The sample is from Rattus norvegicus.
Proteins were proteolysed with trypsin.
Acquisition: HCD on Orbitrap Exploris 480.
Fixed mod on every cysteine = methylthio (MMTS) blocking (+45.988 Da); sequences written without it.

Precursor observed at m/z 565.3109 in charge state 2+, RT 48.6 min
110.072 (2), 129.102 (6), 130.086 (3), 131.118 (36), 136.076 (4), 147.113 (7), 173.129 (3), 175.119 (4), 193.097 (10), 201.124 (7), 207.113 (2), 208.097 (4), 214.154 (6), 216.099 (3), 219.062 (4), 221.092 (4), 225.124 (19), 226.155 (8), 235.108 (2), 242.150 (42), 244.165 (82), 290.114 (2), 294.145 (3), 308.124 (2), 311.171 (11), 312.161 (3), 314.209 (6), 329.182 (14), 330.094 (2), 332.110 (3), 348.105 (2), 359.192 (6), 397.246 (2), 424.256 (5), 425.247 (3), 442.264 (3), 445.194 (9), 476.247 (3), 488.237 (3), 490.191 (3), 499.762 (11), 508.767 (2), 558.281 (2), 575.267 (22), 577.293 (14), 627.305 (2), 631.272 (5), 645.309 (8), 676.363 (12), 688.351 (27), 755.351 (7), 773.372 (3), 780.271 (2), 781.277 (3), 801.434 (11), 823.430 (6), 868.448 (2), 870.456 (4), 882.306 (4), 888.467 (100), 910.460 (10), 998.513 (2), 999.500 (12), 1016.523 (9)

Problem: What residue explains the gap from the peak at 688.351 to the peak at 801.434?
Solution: Taking the difference yields 113.083, in agreement with leucine or isoleucine (L/I), residue mass 113.084.

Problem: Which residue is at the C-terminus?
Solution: Lysine, written K.

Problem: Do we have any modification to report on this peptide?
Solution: No, none.

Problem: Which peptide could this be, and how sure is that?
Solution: IQSILSEDPK
Confidence in the match: high, 99%

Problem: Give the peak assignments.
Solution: y1-18 at 129.102, y1-17 at 130.086, y1 at 147.113, internal-SI-28 at 173.129, internal-SI at 201.124, a2 at 214.154, internal-QS at 216.099, b2-17 at 225.124, y2-18 at 226.155, b2 at 242.150, y2 at 244.165, b3-18 at 311.171, internal-SIL at 314.209, b3 at 329.182, internal-SED at 332.110, y3 at 359.192, b4-18 at 424.256, b4 at 442.264, internal-LSED at 445.194, y4 at 488.237, y9-18^2 at 499.762, y9^2 at 508.767, y5 at 575.267, y6 at 688.351, y7 at 801.434, b8-18 at 868.448, y8-18 at 870.456, y8 at 888.467, y9-18 at 998.513, y9-17 at 999.500, y9 at 1016.523

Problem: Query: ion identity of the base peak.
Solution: m/z 888.467, ion y8, the last 8 residues (SILSEDPK), charge 1+.

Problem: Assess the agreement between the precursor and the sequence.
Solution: The m/z calculates to 565.3086, so the error is +4.1 ppm.